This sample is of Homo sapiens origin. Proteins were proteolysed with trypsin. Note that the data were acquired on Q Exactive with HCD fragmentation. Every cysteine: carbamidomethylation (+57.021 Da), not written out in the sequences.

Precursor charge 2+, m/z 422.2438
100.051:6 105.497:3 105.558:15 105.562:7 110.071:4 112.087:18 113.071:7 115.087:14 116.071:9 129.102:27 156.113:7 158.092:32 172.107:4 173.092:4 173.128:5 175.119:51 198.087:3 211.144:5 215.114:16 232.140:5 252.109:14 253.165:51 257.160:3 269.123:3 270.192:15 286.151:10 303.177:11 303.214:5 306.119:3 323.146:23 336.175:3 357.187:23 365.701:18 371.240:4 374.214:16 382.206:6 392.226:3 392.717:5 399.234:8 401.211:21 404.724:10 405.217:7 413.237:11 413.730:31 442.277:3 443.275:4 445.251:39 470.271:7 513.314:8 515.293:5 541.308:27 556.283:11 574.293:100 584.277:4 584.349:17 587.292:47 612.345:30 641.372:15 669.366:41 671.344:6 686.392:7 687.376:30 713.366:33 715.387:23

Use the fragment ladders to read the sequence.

The precursor is at m/z 422.2438, its charge is 2+, and its neutral mass is 842.473 Da.

y series | from C-terminus | start H2O + H+ (19.018):
y1 175.119: +156.101 = R
y2 232.140: +57.021 = G
y3 303.177: +71.037 = A
y4 374.214: +71.037 = A
y5 445.251: +71.037 = A
y6 574.293: +129.042 = E
From the end of the y ladder to the whole peptide (MH+): 269.19 = possibly L/I + R

Reading from the N-terminal end, the b series starts at a proton (1.007):
b2 270.192: +269.185 = possibly L/I + R
b3 399.234: +129.042 = E
b4 470.271: +71.037 = A
b5 541.308: +71.037 = A
b6 612.345: +71.037 = A
b7 669.366: +57.021 = G
From the final b ion to the whole peptide (MH+ minus water): 156.10 = R

What the steps support is (269.185 Da)EAAAGR; they leave the rest open.

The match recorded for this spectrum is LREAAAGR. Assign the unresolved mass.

The gap of 269.185 is LR, calculated 269.185.
The whole peptide comes to 842.472 Da, against 842.473 measured.

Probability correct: 99%
Assigned peaks:
  574.293 y6
  253.165 b2-NH3
  175.119 y1
  669.366 b7
  445.251 y5
  713.366 y7-NH3
  158.092 y1-NH3
  413.730 precursor-NH3++
  612.345 b6
  541.308 b5
  357.187 y4-NH3
  365.701 y7++
  112.087 Imm-R-NH3
  584.349 a6
  374.214 y4
  215.114 y2-NH3
  641.372 a7
  270.192 b2
  556.283 y6-H2O
  413.237 precursor-H2O++
  303.177 y3
  286.151 y3-NH3
  513.314 a5
  399.234 b3
  470.271 b4
  382.206 b3-NH3
  232.140 y2
  371.240 a3
  442.277 a4